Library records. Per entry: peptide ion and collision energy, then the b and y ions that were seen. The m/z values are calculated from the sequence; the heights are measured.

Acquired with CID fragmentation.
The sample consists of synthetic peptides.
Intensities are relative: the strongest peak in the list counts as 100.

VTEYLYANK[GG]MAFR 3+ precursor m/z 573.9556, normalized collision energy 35
175.119: 2% y1
201.123: 12% b2
322.187: 8% y2
330.166: 3% b3
383.705: 7% y5(2+)
393.224: 14% y3
440.727: 13% y6(2+)
476.245: 26% y7(2+)
493.229: 5% b4
524.265: 23% y4
557.777: 32% y8(2+)
598.801: 3% b9(2+)
606.313: 7% b5
614.319: 27% y9(2+)
664.321: 2% b10(2+)
695.850: 26% y10(2+)
760.372: 100% y11(2+)
766.403: 3% y5
769.377: 6% b6
773.374: 1% b12(2+)
810.896: 33% y12(2+)
840.414: 2% b7
880.446: 4% y6
951.483: 4% y7
954.457: 1% b8
1114.546: 2% y8

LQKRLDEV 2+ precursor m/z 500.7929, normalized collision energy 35
242.150: 29% b2
247.129: 6% y2
320.219: 2% b5(2+)
362.156: 2% y3
370.245: 2% b3
377.732: 44% b6(2+)
380.222: 8% y6(2+)
442.253: 56% b7(2+)
444.251: 29% y7(2+)
475.240: 2% y4
526.346: 10% b4
631.341: 24% y5
639.430: 10% b5
754.457: 56% b6
759.436: 100% y6
883.500: 6% b7
887.495: 4% y7

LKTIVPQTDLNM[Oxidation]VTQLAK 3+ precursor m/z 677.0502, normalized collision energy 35
218.150: 2% y2
242.186: 2% b2
331.234: 3% y3
343.234: 3% b3
403.726: 2% y7(2+)
441.276: 2% b8(2+)
456.318: 5% b4
459.293: 5% y4
460.747: 4% y8(2+)
498.790: 2% b9(2+)
517.289: 3% y9(2+)
555.386: 62% b5
560.340: 12% y5
574.803: 3% y10(2+)
612.353: 2% b11(2+)
625.326: 3% y11(2+)
652.439: 3% b6
659.409: 32% y6
685.871: 2% b12(2+)
735.405: 4% b13(2+)
737.882: 100% y13(2+)
780.498: 3% b7
785.929: 4% b14(2+)
787.416: 21% y14(2+)
806.444: 7% y7
843.958: 2% y15(2+)
849.958: 3% b15(2+)
881.545: 3% b8
894.482: 7% y16(2+)
906.500: 7% b16(2+)
920.487: 8% y8
942.019: 11% b17(2+)
958.530: 2% y17(2+)
996.572: 6% b9
1033.571: 3% y9
1109.656: 3% b10
1148.598: 2% y10
1249.646: 1% y11

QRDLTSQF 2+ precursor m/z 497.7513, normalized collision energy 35
166.086: 23% y1
285.167: 9% b2
294.145: 17% y2
307.666: 4% b5(2+)
351.182: 14% b6(2+)
381.177: 23% y3
400.194: 4% b3
415.212: 100% b7(2+)
433.722: 3% y7(2+)
482.225: 13% y4
513.278: 17% b4
595.309: 2% y5
614.326: 46% b5
701.358: 33% b6
710.336: 11% y6
829.416: 46% b7
866.437: 1% y7

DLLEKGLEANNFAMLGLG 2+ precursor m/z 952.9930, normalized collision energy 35
342.202: 2% b3
359.229: 8% y4
471.245: 7% b4
485.266: 1% b9(2+)
490.269: 8% y5
561.307: 7% y6
599.340: 5% b5
656.361: 5% b6
672.843: 3% b12(2+)
708.375: 19% y7
717.874: 2% y14(2+)
769.445: 29% b7
773.882: 18% b14(2+)
782.395: 5% y15(2+)
822.418: 29% y8
830.424: 57% b15(2+)
838.937: 5% y16(2+)
858.935: 55% b16(2+)
895.479: 2% y17(2+)
898.488: 54% b8
915.477: 100% b17(2+)
936.461: 9% y9
969.525: 25% b9
1007.498: 21% y10
1083.568: 15% b10
1136.541: 16% y11
1197.611: 9% b11
1249.625: 2% y12
1306.646: 7% y13
1344.679: 16% b12
1415.717: 20% b13
1434.741: 3% y14
1546.757: 21% b14
1563.784: 1% y15
1659.841: 5% b15
1716.863: 1% b16

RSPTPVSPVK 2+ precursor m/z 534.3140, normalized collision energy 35
244.140: 4% b2
246.181: 5% y2
270.150: 2% b5(2+)
343.234: 62% y3
363.201: 9% b7(2+)
411.727: 24% b8(2+)
412.747: 3% y8(2+)
430.266: 35% y4
442.241: 28% b4
456.263: 2% y9(2+)
461.261: 10% b9(2+)
626.387: 20% y6
638.362: 49% b6
725.394: 100% b7
727.435: 2% y7
824.488: 13% y8
911.520: 14% y9
921.515: 70% b9

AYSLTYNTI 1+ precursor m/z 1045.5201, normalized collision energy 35
347.193: 1% y3
435.224: 2% b4
510.256: 8% y4
536.271: 22% b5
611.304: 21% y5
699.335: 47% b6
724.388: 13% y6
811.420: 21% y7
813.378: 39% b7
914.425: 100% b8
974.483: 5% y8